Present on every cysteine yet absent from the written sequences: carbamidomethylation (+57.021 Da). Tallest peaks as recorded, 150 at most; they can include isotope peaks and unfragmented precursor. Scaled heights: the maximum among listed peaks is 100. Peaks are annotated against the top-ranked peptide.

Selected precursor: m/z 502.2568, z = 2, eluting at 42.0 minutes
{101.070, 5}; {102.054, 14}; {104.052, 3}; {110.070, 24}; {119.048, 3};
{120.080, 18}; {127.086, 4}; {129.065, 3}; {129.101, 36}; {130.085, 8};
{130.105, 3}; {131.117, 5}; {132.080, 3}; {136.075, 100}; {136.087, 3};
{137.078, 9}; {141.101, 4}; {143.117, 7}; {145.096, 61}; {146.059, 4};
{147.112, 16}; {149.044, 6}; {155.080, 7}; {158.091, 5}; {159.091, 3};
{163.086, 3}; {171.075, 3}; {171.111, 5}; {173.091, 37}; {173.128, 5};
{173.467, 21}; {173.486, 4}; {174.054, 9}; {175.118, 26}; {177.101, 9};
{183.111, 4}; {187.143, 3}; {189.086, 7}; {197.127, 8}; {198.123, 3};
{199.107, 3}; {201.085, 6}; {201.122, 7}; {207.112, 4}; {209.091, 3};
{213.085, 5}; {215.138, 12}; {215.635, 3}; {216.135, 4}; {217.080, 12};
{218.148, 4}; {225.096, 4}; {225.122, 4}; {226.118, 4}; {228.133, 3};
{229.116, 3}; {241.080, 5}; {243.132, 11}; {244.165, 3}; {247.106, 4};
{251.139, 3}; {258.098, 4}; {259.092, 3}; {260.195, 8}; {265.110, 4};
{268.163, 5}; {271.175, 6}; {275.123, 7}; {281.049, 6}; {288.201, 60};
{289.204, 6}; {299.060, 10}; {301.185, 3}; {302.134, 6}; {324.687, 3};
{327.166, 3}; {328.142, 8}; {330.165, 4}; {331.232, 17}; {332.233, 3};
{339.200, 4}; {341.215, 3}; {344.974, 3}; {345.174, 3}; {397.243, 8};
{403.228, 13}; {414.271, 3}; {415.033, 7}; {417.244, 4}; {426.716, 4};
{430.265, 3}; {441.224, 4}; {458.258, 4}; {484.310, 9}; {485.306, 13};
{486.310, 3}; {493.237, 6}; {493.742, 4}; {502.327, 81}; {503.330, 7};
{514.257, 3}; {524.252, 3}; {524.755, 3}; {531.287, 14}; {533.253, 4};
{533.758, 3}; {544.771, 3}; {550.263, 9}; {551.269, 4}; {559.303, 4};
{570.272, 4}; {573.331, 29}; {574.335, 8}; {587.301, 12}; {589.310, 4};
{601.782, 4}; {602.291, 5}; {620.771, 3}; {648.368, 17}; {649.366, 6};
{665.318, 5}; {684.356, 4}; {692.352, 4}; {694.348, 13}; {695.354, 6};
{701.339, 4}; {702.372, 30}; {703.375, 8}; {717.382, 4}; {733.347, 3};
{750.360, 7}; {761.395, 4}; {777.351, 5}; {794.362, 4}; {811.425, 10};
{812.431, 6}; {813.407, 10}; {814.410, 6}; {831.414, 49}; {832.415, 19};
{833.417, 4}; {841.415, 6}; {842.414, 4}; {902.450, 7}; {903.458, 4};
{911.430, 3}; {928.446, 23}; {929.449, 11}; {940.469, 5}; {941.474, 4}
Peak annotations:
102.05: imm. E
145.10: a2
155.08: b2-H2O
158.09: y1-NH3
173.09: b2
175.12: y1
271.18: y2-NH3
288.20: y2
289.20: y2 M+1
302.13: b3
403.23: y3
573.33: y5
574.34: y5 M+1
684.36: y6-H2O
702.37: y6
703.38: y6 M+1
813.41: y7-H2O
814.41: y7-H2O M+1
831.41: y7
832.42: y7 M+1
833.42: y7 M+2
902.45: y8
903.46: y8 M+1
Putative peptide: TAEEGLDLR
Conf.: 99%
Modifications: none
Formula: C41H70N12O17
Calculated monoisotopic mass: 1002.4982 Da
Bonds covered: 7 of 8
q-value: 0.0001
Residues the ladder does not order: G5-L6
Likely also present: IWHHSFYNELR, 3+, precursor 501.25. Ions: y3 417.24, y4 531.29, y5 694.35, y6 841.42, y7 928.45

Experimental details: Biological source: Labeo rohita. The sample: material: intestine tissue; treatment: vehicle (PBS injection); time: 48 hours post infection. The protease here was trypsin. The fragmentation method was HCD, and the measurements were made on Orbitrap Fusion.